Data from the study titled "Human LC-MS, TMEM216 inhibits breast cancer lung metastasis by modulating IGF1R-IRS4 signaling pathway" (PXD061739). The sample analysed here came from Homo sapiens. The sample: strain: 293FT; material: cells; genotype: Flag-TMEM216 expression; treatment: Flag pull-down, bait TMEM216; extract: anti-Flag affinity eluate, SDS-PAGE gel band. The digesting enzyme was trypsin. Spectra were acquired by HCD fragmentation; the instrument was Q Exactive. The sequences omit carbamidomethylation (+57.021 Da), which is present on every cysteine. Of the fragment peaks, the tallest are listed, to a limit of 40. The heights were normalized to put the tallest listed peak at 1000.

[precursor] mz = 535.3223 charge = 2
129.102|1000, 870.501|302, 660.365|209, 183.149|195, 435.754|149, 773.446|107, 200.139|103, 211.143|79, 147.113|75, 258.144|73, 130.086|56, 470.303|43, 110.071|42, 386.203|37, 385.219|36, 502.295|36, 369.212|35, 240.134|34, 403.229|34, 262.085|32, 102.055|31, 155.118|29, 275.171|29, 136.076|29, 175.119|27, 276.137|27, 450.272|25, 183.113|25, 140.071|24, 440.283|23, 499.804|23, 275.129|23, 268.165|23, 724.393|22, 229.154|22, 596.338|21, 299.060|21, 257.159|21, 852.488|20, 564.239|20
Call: AKPLGTVQQK
Confidence: almost certain, 99%
PTMs: none
Chemical formula: C47H84N14O14
Calculated mass: 1068.6291 Da
Precursor error: +0.8 ppm
Intensity explained: 86%
Cleavages seen: 8 of 9
Species: Homo sapiens
Observed mass: 1068.630 Da
Stretches of unproven order: G5-T6
Identified fragments: {"129.102": "y1-H2O", "130.086": "y1-NH3", "147.113": "y1", "183.113": "b2-NH3", "183.149": "internal PL-CO", "200.139": "b2", "211.143": "internal PL", "257.159": "y2-H2O", "258.144": "y2-NH3", "268.165": "internal PLG", "275.171": "y2", "369.212": "internal PLGT", "385.219": "y3-H2O", "386.203": "y3-NH3", "403.229": "y3", "435.754": "y8(2+)", "450.272": "b5-NH3", "499.804": "y9(2+)", "502.295": "y4", "596.338": "internal PLGTVQ", "660.365": "y6", "773.446": "y7", "852.488": "y8-H2O", "870.501": "y8"}